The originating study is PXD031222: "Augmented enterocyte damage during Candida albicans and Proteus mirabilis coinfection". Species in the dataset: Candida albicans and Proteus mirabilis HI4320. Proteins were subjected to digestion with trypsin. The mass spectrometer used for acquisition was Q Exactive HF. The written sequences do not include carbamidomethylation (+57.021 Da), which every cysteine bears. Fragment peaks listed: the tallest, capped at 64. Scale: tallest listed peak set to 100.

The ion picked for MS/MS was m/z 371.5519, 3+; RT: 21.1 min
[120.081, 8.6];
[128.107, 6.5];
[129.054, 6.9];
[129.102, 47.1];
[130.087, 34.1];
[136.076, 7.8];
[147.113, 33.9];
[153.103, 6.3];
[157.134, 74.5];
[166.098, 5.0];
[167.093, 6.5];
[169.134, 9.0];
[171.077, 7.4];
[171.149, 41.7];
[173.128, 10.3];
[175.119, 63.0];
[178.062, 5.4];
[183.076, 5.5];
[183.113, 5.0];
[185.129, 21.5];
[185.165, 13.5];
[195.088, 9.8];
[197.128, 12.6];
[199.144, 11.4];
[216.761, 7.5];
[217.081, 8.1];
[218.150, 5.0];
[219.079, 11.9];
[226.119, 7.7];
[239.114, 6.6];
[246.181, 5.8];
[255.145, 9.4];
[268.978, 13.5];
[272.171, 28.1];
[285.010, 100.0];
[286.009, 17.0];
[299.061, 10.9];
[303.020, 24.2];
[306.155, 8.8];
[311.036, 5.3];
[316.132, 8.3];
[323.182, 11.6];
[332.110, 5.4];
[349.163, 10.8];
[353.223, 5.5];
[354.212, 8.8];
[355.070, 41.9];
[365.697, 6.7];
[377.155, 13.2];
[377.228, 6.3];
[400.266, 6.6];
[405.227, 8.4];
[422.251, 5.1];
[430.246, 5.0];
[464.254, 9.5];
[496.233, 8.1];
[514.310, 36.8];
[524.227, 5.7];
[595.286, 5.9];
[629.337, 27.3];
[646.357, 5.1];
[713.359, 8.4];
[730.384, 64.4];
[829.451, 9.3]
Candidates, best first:
* ALVVTDNKPR - 99%
Molecular formula: C48H85N15O15 | Calculated mass: 1111.6350 Da | Precursor mass error: -1.0 ppm | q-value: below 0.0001 | Residues the ladder does not order: A1-L2
Fragment matches: 157.134: a2; 730.384: y6; 175.119: y1; 514.310: y4; 272.171: y2; 629.337: y5; 185.129: b2; 255.145: y2-NH3; 829.451: y7; 713.359: y6-NH3; 365.697: y6^2+; 400.266: y3